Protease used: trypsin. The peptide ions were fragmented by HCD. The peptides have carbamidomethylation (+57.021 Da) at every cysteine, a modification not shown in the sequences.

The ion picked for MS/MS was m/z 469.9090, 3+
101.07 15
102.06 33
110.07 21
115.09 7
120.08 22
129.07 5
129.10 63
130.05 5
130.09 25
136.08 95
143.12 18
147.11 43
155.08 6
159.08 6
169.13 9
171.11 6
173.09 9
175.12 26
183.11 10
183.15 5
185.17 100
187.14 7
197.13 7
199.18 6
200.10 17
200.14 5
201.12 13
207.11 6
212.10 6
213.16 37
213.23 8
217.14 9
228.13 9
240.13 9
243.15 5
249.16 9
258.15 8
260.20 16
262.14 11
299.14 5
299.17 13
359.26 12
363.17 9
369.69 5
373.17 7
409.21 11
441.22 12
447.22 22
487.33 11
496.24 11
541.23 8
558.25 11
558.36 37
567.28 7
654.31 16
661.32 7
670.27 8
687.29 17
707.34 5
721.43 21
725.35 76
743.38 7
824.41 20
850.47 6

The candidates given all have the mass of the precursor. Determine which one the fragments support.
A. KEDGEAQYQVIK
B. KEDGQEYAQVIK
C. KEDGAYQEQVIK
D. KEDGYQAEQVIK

Chosen: B (KEDGQEYAQVIK). In terms of matched b and y ions, the counts are 6 for A, 11 for B, 6 for C and 6 for D.

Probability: 99%
Peak annotations:
101.07 imm. Q
102.06 imm. E
129.10 y1-H2O
130.09 y1-NH3
136.08 imm. Y
147.11 y1
240.13 b2-H2O
258.15 b2
260.20 y2
299.17 int AQV
359.26 y3
363.17 int YAQ
373.17 b3
487.33 y4
541.23 b5-NH3
558.25 b5
558.36 y5
567.28 y10-NH3^2+
670.27 b6-NH3
687.29 b6
721.43 y6
850.47 y7